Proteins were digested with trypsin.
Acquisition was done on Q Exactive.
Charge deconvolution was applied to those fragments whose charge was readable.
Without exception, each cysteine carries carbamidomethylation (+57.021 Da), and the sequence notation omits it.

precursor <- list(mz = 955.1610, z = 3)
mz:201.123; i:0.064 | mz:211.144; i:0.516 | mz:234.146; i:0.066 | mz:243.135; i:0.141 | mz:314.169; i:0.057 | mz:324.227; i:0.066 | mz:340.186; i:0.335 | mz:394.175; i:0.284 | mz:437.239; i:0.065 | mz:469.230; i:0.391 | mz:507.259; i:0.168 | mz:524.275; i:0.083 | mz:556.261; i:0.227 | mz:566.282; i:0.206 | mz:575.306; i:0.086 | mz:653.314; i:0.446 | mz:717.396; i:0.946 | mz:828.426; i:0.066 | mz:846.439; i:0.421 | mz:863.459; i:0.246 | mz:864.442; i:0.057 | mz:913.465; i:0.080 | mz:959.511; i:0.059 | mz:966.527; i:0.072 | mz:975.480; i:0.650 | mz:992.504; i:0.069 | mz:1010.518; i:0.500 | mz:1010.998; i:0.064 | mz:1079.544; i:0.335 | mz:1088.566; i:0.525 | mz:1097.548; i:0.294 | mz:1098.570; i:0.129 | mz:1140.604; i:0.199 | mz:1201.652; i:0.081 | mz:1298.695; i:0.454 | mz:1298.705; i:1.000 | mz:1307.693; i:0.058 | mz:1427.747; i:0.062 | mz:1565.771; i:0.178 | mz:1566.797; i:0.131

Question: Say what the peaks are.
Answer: 211.144: PI internal, 234.146: y2, 243.135: IE internal, 324.227: PLL internal, 340.186: PIE internal, 394.175: y3, 437.239: PPIE internal, 469.230: PIEE internal, 507.259: y4, 524.275: b5, 566.282: PPIEE internal, 653.314: b6, 717.396: y6, 828.426: y7-H2O, 846.439: y7, 863.459: b8, 975.480: y8, 992.504: b9-H2O, 1010.518: b9, 1079.544: b10-H2O, 1088.566: y9, 1097.548: b10, 1201.652: y10, 1298.705: y11, 1307.693: b12, 1427.747: y12, 1565.771: b14

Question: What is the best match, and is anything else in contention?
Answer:
1) SPPIEEPLFSPLEEPLLEEPLLCSK: high, 99%

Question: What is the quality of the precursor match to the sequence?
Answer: The calculated m/z equals 955.1610; accordingly, the error equals 0.0 ppm.

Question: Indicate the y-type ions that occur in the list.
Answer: y2, y3, y4, y6, y7, y8, y9, y10, y11 and y12.

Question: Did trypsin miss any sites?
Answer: Zero missed sites.

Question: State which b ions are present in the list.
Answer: b5, b6, b8, b9, b10, b12 and b14.